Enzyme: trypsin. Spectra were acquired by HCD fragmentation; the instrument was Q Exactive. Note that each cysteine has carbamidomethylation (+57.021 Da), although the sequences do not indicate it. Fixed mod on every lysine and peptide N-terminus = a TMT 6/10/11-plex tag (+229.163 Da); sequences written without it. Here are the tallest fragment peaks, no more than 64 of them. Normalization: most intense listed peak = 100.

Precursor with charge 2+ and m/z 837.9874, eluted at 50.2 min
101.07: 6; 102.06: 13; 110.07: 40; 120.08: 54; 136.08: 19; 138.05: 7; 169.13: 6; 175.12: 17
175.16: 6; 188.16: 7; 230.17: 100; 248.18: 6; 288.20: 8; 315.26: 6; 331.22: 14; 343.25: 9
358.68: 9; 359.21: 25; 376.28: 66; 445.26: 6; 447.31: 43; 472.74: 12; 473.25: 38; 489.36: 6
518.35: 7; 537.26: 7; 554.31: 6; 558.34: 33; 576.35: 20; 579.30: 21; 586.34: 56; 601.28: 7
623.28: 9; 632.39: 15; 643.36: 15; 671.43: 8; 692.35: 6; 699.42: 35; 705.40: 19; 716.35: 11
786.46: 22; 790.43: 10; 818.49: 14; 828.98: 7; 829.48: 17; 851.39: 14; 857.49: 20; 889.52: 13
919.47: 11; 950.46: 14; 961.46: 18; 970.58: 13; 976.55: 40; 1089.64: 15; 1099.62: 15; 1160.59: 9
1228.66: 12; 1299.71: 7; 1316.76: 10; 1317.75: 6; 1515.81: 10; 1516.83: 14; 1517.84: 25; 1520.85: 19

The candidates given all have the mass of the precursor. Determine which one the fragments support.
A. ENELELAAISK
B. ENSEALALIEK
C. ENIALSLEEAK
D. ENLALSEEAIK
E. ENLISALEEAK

Answer: E (ENLISALEEAK).

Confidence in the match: 99%
Assigned peaks: 102.06 Imm-E, 230.17 tag ion, 331.22 a1, 359.21 b1, 376.28 y1, 447.31 y2, 473.25 b2, 558.34 a3, 576.35 y3, 586.34 b3, 671.43 a4, 699.42 b4, 705.40 y4, 786.46 b5, 818.49 y5, 828.98 parent-H2O++, 829.48 parent-NH3++, 857.49 b6, 889.52 y6, 970.58 b7, 976.55 y7, 1089.64 y8, 1099.62 b8, 1228.66 b9, 1316.76 y10